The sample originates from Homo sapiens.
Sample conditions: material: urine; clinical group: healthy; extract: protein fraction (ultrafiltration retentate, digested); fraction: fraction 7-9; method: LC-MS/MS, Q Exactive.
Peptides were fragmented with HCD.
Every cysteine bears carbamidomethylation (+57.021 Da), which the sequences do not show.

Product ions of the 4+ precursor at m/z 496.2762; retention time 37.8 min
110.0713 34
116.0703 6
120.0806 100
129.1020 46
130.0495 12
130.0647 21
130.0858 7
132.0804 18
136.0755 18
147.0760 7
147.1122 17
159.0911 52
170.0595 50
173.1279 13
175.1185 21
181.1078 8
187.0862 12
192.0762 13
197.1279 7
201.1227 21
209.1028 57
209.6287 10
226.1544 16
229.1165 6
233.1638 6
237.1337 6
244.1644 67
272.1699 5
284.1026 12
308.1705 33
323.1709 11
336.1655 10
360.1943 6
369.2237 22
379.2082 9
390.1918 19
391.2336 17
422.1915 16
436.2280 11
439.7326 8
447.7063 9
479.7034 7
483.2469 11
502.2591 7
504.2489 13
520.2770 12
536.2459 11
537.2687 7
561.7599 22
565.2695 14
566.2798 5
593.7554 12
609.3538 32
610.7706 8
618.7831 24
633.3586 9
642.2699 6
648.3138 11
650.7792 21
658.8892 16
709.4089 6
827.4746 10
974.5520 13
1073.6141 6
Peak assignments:
147.1122 y(1) +K
244.1644 y(2) +P
391.2336 y(3) +F
520.2770 y(4) +E
633.3586 y(5) +L
609.3538 y(10)^2
658.8892 y(11)^2 +V
709.4089 y(12)^2 +T
209.1028 b(2) +AH
308.1705 b(3) +V
379.2082 b(4) +A
436.2280 b(5) +G
565.2695 b(6) +E
129.1020 y(1)-18
130.0858 y(1)-17
226.1544 y(2)-18
502.2591 y(4)-18
648.3138 b(7)-18
181.1078 a(2)
173.1279 int TV-28
201.1227 int TV
237.1337 int HV
537.2687 int FLEF
110.0713 Imm-H
120.0806 Imm-F
Ranked matches:
* AHVAGETVARPLFLEFPK, probability 99%
PTMs: none | Calculated monoisotopic mass: 1981.0785 Da | Matched intensity: 51% | Bonds covered: 12 of 17 | Protein: Lysosomal alpha-glucosidase (GAA, P10253) | Organism: Homo sapiens | Precursor neutral mass: 1981.076 Da | Residues whose order the peaks leave open: A1-H2, A9-F13